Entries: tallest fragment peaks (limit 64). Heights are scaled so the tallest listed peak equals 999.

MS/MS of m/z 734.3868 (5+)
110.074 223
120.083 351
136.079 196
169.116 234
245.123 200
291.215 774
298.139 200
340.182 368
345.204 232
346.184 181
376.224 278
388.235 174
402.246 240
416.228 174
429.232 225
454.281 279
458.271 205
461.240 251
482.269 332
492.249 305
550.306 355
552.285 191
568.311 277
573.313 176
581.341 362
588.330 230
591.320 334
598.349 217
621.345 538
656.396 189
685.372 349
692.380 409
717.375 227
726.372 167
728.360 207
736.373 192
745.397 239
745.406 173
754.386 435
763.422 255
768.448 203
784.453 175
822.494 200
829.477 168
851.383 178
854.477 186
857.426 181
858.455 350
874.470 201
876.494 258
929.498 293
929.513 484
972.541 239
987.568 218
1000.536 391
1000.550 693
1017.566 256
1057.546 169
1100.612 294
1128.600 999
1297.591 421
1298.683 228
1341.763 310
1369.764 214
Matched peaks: y1 291.215, int PLE 340.182, b2 388.235, y2-NH3 402.246, y3 550.306, b4-H2O 598.349, y4 621.345, b12^2 685.372, y5 692.380, b5-NH3 728.360, b5 745.397, y6 763.422, b6 858.455, b16^2 874.470, y7 876.494, b7 929.513, b8 1000.550, y18-NH3^2 1057.546, b20-H2O^2 1100.612, b9 1128.600, b11 1298.683, b12 1369.764
Top hit: [+144.1021]-SRVEELAAQIGAPAPLELDLMDEAQLAAAMQK[+144.1021]
Reliability: 90%
PTMs: an iTRAQ 4-plex tag on the N-terminus and an iTRAQ 4-plex tag on K32
Molecular formula: C153[13C]6H267N41[15N]2O51S2
Matched intensity: 44%
Taxon: Acidithiobacillus ferrooxidans
Measured neutral mass: 3666.898 Da

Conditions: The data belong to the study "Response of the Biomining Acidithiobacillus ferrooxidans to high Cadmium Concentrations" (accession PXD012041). Sample source (organism): Acidithiobacillus ferrooxidans ATCC 53993. Conditions of this sample: strain: ATCC 53993; material: cells; itraq mix: control (114), adapted to 100 mM CdSO4 (115), 60 min shock in 75 mM CdSO4 (116). The proteins had been digested by trypsin. The peptides were measured on TripleTOF 5600.